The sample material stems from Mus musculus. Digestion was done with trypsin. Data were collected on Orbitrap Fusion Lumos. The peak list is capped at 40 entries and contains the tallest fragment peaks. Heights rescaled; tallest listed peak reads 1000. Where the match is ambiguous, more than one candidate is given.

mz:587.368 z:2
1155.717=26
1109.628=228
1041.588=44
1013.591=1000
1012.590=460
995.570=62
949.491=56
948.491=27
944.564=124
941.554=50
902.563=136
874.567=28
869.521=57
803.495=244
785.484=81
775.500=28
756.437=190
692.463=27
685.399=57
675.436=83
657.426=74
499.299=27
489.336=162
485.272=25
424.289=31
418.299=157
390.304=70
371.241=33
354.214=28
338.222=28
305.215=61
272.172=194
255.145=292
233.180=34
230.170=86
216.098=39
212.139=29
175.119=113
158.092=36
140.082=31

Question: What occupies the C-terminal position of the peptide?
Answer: It is arginine (R).

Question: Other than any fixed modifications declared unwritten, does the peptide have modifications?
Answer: Yes. Reportable: a TMTpro tag on the N-terminus.

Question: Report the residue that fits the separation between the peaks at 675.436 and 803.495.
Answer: Spacing 128.059 -> glutamine (Q), residue mass 128.059.

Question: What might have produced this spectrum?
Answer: (+304.21)-LAVSQVPR, confident, 99%

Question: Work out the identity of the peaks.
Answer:
m/z 158.09: y1-17
m/z 175.12: y1
m/z 216.10: internal-SQ
m/z 255.15: y2-17
m/z 272.17: y2
m/z 305.22: whole tag
m/z 354.21: y3-17
m/z 371.24: y3
m/z 390.30: a1
m/z 418.30: b1
m/z 489.34: b2
m/z 499.30: y4
m/z 657.43: b4-18
m/z 675.44: b4
m/z 685.40: y6
m/z 756.44: y7
m/z 775.50: a5
m/z 785.48: b5-18
m/z 803.50: b5
m/z 874.57: a6
m/z 902.56: b6

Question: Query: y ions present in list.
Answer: y1, y2, y3, y4, y6 and y7.

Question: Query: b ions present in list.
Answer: b1, b2, b4, b5 and b6.